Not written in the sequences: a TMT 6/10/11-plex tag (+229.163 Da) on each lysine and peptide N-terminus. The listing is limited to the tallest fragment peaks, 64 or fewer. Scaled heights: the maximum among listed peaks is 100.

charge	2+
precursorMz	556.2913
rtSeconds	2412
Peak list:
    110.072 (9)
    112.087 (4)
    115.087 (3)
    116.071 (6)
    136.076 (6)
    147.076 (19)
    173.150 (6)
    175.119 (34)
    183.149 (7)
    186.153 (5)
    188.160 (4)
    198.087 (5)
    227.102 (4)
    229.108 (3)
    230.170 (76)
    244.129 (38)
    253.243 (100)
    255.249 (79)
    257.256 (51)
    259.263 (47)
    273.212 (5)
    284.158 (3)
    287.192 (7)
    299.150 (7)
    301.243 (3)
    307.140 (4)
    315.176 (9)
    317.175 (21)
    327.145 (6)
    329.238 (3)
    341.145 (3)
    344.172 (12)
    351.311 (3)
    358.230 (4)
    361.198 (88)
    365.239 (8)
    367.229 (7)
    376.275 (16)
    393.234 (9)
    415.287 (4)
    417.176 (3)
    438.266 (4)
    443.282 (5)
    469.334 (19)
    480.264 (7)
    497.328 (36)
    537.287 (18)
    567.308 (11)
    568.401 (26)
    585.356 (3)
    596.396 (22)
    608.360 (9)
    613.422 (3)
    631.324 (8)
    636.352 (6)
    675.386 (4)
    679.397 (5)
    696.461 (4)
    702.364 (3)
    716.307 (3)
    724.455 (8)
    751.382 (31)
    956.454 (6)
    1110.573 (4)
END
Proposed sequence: YSGVDWR, very strong
PTMs: only the fixed ones
Mass error: +1.8 ppm
Matched intensity: 35%
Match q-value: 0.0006
Precursor neutral mass: 1110.568 Da
Residues whose order the peaks leave open: none
Peak labels: imm(R-NH3) (112.087), imm(Y) (136.076), y1 (175.119), tag ion (230.170), int. SGV (244.129), y2-NH3 (344.172), y2 (361.198), a1 (365.239), b1 (393.234), b2 (480.264), b3 (537.287), a4 (608.360), b4 (636.352), b5 (751.382)

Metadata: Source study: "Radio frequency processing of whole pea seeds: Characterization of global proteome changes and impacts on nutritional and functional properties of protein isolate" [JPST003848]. Sample species: Lathyrus oleraceus subsp. oleraceus. Sample conditions: material: seed protein isolate. The protein sample was treated with trypsin for digestion. For these measurements the instrument was Q Exactive.